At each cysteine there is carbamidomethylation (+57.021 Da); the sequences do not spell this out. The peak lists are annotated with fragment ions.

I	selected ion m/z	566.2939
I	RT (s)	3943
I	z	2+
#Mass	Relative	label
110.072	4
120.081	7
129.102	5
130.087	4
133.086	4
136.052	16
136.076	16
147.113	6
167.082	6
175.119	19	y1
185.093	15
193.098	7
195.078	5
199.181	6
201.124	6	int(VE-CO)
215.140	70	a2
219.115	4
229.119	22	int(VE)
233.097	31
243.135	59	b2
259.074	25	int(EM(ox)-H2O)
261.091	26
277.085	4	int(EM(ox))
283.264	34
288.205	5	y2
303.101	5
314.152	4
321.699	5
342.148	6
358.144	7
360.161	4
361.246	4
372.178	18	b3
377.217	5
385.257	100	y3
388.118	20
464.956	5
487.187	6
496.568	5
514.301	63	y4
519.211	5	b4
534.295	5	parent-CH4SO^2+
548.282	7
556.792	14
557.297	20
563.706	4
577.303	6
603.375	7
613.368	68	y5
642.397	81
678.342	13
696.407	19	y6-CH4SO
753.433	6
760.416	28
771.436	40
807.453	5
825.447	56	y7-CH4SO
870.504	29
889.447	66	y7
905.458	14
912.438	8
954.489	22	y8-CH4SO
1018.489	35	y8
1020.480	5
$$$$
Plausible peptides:
1) IEEM(ox)VEPLR 99%
Modifications: oxidation on M4; Chemical formula: C48H82N12O17S; Mass error: +8.0 ppm; Explained intensity: 54%; Bonds covered: 8 of 8; Protein: UDP-glucuronic acid decarboxylase 1 (UXS1, Q8NBZ7); Protein positions: 55-63; Precursor neutral mass: 1130.573 Da

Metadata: Sample from Homo sapiens. Proteins were digested with trypsin. MS2 fragmentation method: HCD.